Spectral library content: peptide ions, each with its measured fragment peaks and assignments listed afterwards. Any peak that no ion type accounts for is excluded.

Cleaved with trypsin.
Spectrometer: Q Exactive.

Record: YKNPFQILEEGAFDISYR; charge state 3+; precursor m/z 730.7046
101.070,25 "immonium Q";
102.056,35 "immonium E";
120.081,92 "immonium F";
129.066,19 "int GA";
136.076,59 "immonium Y";
175.119,41 "y1";
187.072,12 "int EG";
199.180,10 "int IL-CO";
212.103,12 "int NP";
215.140,17 "int LE-CO";
217.134,14 "int PF-CO";
223.108,8 "int SY-CO";
227.175,9 "int IL";
240.099,22 "int EGA-H2O";
241.082,15 "int EE-H2O";
243.134,24 "int LE";
245.129,9 "int PF";
251.102,7 "int SY";
258.109,28 "int EGA";
259.093,12 "int EE";
263.103,13 "int FD";
276.134,10 "int FQ";
292.166,14 "b2";
321.156,12 "y2-NH3";
338.183,9 "y2";
359.171,11 "int NPF";
373.188,46 "int PFQ";
406.209,12 "b3";
408.189,8 "y3-NH3";
425.214,26 "y3";
486.269,11 "int PFQI";
487.230,12 "int NPFQ";
538.300,100 "y4";
653.325,59 "y5";
778.390,17 "b6";
800.396,53 "y6";
891.468,20 "b7";
928.456,71 "y8";
1057.497,35 "y9";
1186.540,56 "y10";
1299.630,19 "y11"
Confidence in the match: high, 99%

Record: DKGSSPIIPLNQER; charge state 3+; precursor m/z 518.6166
158.093,3 "y1-NH3";
175.119,11 "y1";
183.150,19 "int PI-CO";
211.145,9 "int PI";
226.119,2 "b2-H2O";
228.135,1 "int LN";
243.109,3 "int NQ";
244.130,1 "b2";
277.632,1 "b6-H2O++";
283.142,1 "b3-H2O";
286.636,1 "b6++";
287.136,2 "y2-NH3";
325.186,2 "int PLN";
370.173,2 "b4-H2O";
372.151,2 "int NQE";
388.185,2 "b4";
415.194,1 "y3-NH3";
432.220,3 "y3";
453.245,1 "int PLNQ";
457.204,7 "b5-H2O";
475.215,14 "b5";
485.238,2 "int LNQE";
529.237,4 "y4-NH3";
544.271,5 "a6";
546.264,21 "y4";
554.252,1 "b6-H2O";
572.271,3 "b6";
659.347,20 "y5";
667.338,5 "b7-H2O";
685.351,19 "b7";
739.371,6 "y6-NH3";
756.398,100 "y6";
798.441,1 "b8";
869.482,5 "y7"
Confidence in the match: high, 99%

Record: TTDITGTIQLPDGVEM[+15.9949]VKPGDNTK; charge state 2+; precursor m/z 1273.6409
129.103,12 "y1-H2O";
185.092,10 "b2-H2O";
203.102,7 "b2";
215.139,6 "int IT";
270.108,8 "int PDG";
300.119,17 "b3-H2O";
318.130,34 "b3";
362.202,9 "y3";
369.178,10 "int PDGV";
373.208,6 "int ITGT";
384.152,4 "int PGDN";
403.220,9 "a4";
431.213,7 "b4";
498.221,6 "int PDGVE";
532.258,7 "b5";
534.260,5 "y5";
571.273,6 "b6-H2O";
631.307,100 "y6";
672.317,15 "b7-H2O";
759.403,22 "y7";
785.399,9 "b8-H2O";
803.411,7 "b8";
808.419,7 "y15++";
913.456,6 "b9-H2O";
1226.644,11 "y12-CH4SO";
1290.627,7 "y12";
1438.707,62 "y14-CH4SO";
1502.698,24 "y14"
Confidence in the match: high, 99%